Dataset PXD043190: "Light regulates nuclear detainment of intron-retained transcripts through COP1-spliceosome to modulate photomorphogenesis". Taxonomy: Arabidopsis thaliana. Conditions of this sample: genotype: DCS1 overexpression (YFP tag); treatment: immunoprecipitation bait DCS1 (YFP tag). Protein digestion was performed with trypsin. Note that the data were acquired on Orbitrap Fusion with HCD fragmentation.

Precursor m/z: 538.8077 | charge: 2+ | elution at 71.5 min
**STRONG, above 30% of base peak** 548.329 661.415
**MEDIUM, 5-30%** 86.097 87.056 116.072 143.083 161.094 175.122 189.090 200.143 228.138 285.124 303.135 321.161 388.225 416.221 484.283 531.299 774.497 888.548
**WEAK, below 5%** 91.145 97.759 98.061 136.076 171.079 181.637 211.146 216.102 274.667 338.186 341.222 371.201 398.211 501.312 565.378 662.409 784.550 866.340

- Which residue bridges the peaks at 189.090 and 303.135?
  For a gap of 114.045, the match is asparagine (N), with residue mass 114.043.

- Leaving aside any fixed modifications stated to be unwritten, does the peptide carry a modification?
  None.

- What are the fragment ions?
  m/z 175.122: y1+
m/z 338.186: y2+
m/z 548.329: y4+
m/z 274.667: y4++
m/z 661.415: y5+
m/z 774.497: y6+
m/z 888.548: y7+
m/z 189.090: b2+
m/z 303.135: b3+
m/z 416.221: b4+
m/z 321.161: y2-NH3+
m/z 531.299: y4-NH3+
m/z 171.079: b2-H2O+
m/z 285.124: b3-H2O+
m/z 398.211: b4-H2O+
m/z 161.094: a2+
m/z 388.225: a4+
m/z 200.143: internal NL-CO
m/z 211.146: internal IP
m/z 216.102: internal TN
m/z 228.138: internal NL
m/z 341.222: internal NLI
m/z 86.097: immonium L/I
m/z 87.056: immonium N
m/z 136.076: immonium Y

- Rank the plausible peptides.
  STNLIPIYR, 99%

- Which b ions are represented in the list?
  b2, b3 and b4.

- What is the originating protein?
  Anthranilate synthase alpha subunit 1, chloroplastic (ASA1, P32068), residues 76 to 84; the same sequence is also encoded elsewhere (other genes: 3).

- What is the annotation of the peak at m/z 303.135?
  The ion observed at m/z 303.135 is b3+. It represents the first 3 residues (STN), charge 1+.